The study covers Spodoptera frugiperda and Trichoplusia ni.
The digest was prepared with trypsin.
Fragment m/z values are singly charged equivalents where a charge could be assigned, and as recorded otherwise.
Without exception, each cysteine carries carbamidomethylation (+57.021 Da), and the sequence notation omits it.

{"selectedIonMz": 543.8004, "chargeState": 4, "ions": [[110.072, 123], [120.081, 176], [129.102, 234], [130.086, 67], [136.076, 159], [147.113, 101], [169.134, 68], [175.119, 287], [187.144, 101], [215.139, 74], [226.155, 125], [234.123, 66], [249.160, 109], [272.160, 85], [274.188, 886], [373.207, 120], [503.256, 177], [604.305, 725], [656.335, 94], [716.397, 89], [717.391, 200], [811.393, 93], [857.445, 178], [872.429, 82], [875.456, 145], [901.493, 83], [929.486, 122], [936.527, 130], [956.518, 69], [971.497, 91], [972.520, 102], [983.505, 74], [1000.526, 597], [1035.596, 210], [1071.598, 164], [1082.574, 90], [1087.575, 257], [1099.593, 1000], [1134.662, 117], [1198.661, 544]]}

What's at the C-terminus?
Arginine, i.e. R.

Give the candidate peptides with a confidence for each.
#1 KPTREGM(+15.99)IAVVVGTITNDVR [99%]

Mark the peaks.
175.119 y1, 274.188 y2, 503.256 y4, 604.305 y5, 717.391 y6, 875.456 y8, 226.155 b2, 929.486 b8, 1000.526 b9, 1099.593 b10, 1198.661 b11, 857.445 y8-18, 956.518 y9-18, 936.527 b9-64, 983.505 b9-17, 1035.596 b10-64, 1082.574 b10-17, 1134.662 b11-64, 901.493 a8, 1071.598 a10, 187.144 int(TI-28), 215.139 int(TI), 272.160 int(GTI), 373.207 int(GTIT)

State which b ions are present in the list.
b2, b8, b9, b10 and b11.

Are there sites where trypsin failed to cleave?
The missed-cleavage count is 1, with no cut after R4.